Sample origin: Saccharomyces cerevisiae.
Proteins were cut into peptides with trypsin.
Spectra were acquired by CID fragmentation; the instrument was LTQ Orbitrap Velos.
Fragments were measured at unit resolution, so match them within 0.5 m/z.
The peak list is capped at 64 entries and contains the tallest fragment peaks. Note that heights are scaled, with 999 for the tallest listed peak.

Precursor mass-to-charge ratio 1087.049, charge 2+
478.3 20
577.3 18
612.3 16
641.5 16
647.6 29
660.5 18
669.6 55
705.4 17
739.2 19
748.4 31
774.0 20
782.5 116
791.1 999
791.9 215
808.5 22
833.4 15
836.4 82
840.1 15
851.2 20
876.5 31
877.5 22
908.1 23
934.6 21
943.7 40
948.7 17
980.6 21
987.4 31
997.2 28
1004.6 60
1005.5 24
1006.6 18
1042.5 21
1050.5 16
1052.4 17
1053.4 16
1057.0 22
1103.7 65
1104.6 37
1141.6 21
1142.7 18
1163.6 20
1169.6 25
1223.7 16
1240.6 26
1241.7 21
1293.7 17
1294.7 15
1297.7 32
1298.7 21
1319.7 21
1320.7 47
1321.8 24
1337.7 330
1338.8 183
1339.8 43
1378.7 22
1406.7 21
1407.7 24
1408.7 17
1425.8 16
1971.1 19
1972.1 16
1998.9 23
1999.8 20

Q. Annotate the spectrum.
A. 748.4 is y(6), 876.5 is y(7), 1004.6 is y(8), 1103.7 is y(9), 1240.6 is y(10), 1337.7 is y(11), 669.6 is y(11)(2+), 791.1 is y(13)(2+), 478.3 is b(4), 836.4 is b(7), 1169.6 is b(10), 1297.7 is b(11), 908.1 is b(15)(2+), 1998.9 is b(17), 987.4 is y(8)-17, 1319.7 is y(11)-18, 1320.7 is y(11)-17, 1407.7 is b(12)-18, 808.5 is a(7), 1042.5 is a(9), 1141.6 is a(10), 877.5 is y(7) M+1, 1104.6 is y(9) M+1, 1241.7 is y(10) M+1, 1298.7 is b(11) M+1, 1321.8 is y(11)-17 M+1, 1338.8 is y(11) M+1, 1999.8 is b(17) M+1

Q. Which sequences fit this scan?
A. YNISDSRPHVQQFQNAIR, 99%

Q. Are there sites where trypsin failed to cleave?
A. It has none.